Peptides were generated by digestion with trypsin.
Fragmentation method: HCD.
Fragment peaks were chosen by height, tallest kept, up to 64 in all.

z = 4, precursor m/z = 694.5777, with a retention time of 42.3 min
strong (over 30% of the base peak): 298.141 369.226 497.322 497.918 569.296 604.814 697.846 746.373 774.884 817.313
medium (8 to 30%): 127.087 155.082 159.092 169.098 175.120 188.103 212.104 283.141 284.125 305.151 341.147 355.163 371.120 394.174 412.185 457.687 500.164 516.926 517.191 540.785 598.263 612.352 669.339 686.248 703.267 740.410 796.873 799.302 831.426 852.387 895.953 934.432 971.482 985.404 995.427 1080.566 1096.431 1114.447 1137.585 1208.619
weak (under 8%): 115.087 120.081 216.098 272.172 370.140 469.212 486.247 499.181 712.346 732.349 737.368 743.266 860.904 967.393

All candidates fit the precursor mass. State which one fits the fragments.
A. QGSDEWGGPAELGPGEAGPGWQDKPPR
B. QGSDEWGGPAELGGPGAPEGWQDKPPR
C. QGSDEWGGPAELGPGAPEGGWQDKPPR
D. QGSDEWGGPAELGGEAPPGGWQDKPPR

A (QGSDEWGGPAELGPGEAGPGWQDKPPR).

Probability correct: 0.99
Interpreted peaks:
127.087,internal GP-CO
155.082,internal GP
159.092,imm W
169.098,internal PA
175.120,y1
212.104,internal GGP
272.172,y2
283.141,internal GGPA
284.125,internal PGE
298.141,internal PAE
341.147,internal GPGE
355.163,internal GPAE
369.226,y3
370.140,b4-H2O
371.120,b4-NH3
412.185,internal PGEAG
497.322,y4
497.918,y14+++
499.181,b5-H2O
500.164,b5-NH3
516.926,y15+++
517.191,b5
540.785,y9++
569.296,y10++
604.814,y11++
612.352,y5
669.339,y12++
686.248,b6-NH3
697.846,y13++
703.267,b6
712.346,internal PGWQDK
737.368,y14-H2O++
740.410,y6
743.266,b7-NH3
746.373,y14++
774.884,y15++
799.302,b8-H2O
817.313,b8
831.426,y16++
895.953,y17++
967.393,b10-H2O
971.482,y19-NH3++
985.404,b10
1080.566,y9
1096.431,b11-H2O
1114.447,b11
1137.585,y10
1208.619,y11